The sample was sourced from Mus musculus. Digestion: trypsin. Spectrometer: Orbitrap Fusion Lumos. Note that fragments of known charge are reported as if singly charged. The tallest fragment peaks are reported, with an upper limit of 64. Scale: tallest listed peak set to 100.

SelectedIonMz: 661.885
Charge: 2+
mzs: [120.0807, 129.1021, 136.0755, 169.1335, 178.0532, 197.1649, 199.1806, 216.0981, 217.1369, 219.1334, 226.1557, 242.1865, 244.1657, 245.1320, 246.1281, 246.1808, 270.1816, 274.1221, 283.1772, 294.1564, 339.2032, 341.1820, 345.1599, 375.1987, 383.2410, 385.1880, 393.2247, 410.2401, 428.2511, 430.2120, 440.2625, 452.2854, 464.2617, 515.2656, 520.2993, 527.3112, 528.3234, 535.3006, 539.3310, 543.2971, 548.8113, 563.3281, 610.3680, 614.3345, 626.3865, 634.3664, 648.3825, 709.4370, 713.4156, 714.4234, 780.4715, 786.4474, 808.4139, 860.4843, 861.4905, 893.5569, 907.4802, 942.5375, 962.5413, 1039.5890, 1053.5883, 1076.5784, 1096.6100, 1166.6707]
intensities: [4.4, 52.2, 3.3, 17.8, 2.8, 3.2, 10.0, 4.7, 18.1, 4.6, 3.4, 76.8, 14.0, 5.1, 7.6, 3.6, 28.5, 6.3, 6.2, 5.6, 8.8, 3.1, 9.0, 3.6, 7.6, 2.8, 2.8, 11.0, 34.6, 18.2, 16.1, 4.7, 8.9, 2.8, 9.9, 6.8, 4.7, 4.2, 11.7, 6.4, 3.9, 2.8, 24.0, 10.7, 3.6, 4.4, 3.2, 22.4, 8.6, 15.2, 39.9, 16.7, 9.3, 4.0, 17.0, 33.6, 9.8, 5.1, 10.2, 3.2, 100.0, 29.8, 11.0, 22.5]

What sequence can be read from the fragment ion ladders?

Converting the precursor at m/z 661.885 (2+) to neutral mass gives 1321.755 Da.

y ladder as read from the C-terminus, with water plus a proton (19.018) as the base:
y2 246.1808: +227.1630 = tentatively K + V, order unknown
y3 383.2410: +137.0602 = H
y4 440.2625: +57.0215 = G
y5 539.3310: +99.0685 = V
y6 610.3680: +71.0370 = A
y7 709.4370: +99.0690 = V
y8 780.4715: +71.0345 = A
y9 893.5569: +113.0854 = L/I
y10 1053.5883: +160.0314 = C(+57.02)
y11 1166.6707: +113.0824 = L/I
MH+ exceeds the last y ion by 156.09, corresponding to V with the terminal +57.02

We read the b series from the N-terminus, starting from a proton (1.007):
b2 270.1816: +269.1743 = tentatively L/I + R, order unknown
b3 430.2120: +160.0304 = C(+57.02)
b4 543.2971: +113.0851 = L/I
b5 614.3345: +71.0374 = A

Reading, N- to C-terminus: (+57.02)-VLC(+57.02)LAVAVGH{227.1630} (unresolved stretches are given as masses). Read L as L or I.

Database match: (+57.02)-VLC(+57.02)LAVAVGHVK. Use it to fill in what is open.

227.1630: VK, 227.163 by calculation
Peptide mass: 1321.754 Da (calculated).

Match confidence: 0.85
Peak identities:
a1	129.1021
a2	242.1865
int LC(+57.02)-CO	246.1281
y2	246.1808
b2	270.1816
int LC(+57.02)	274.1221
int VGH	294.1564
int C(+57.02)LA	345.1599
y3	383.2410
int VGHV	393.2247
b3	430.2120
y4	440.2625
y5	539.3310
b4	543.2971
y6	610.3680
b5	614.3345
y7	709.4370
y8	780.4715
y9	893.5569
y10	1053.5883
y11	1166.6707